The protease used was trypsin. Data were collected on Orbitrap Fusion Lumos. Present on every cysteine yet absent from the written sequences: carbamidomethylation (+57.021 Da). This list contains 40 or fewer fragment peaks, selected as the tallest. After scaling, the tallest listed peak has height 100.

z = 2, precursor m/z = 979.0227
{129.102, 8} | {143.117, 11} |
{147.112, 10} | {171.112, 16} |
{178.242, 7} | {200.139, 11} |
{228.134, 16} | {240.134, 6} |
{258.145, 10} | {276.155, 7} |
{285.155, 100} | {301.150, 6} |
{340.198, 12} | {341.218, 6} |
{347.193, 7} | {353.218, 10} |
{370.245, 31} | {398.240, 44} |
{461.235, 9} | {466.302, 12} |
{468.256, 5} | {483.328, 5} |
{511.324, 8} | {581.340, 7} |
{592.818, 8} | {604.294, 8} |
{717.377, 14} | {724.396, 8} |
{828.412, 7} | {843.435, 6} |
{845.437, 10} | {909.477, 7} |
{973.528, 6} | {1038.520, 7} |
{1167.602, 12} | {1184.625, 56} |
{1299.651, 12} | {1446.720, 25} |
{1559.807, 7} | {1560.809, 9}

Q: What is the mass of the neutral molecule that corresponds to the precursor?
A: The value is 1956.031 Da, the product of (m/z − 1.00728) and 2.

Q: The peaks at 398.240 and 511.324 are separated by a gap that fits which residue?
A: Gap 113.084: leucine or isoleucine (L/I), residue mass 113.084.

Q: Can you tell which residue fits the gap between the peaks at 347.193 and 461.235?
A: The distance between the peaks is 114.042, which fits the residue mass of asparagine (N), 114.043.

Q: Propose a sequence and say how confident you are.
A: GLNLIFDPNKQLE[Methyl]NAEK, highly likely

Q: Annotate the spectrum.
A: {"y1-H2O": 129.102, "a2": 143.117, "y1": 147.112, "b2": 171.112, "internal-LN-CO": 200.139, "internal-LN": 228.134, "y2-H2O": 258.145, "y2": 276.155, "b3": 285.155, "internal-PNK": 340.198, "internal-LNL": 341.218, "y3": 347.193, "a4": 370.245, "b4": 398.240, "y4": 461.235, "internal-PNKQ": 468.256, "a5": 483.328, "b5": 511.324, "internal-PNKQL": 581.340, "y10 2+": 592.818, "y5": 604.294, "y6": 717.377, "internal-PNKQLE[Methyl]": 724.396, "y7-NH3": 828.412, "y7": 845.437, "y8": 973.528, "y10-NH3": 1167.602, "y10": 1184.625, "y11": 1299.651, "y12": 1446.720, "y13": 1559.807, "y13 isotope": 1560.809}

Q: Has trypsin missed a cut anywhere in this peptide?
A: 1 (after K10).

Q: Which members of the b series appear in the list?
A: b2, b3, b4 and b5.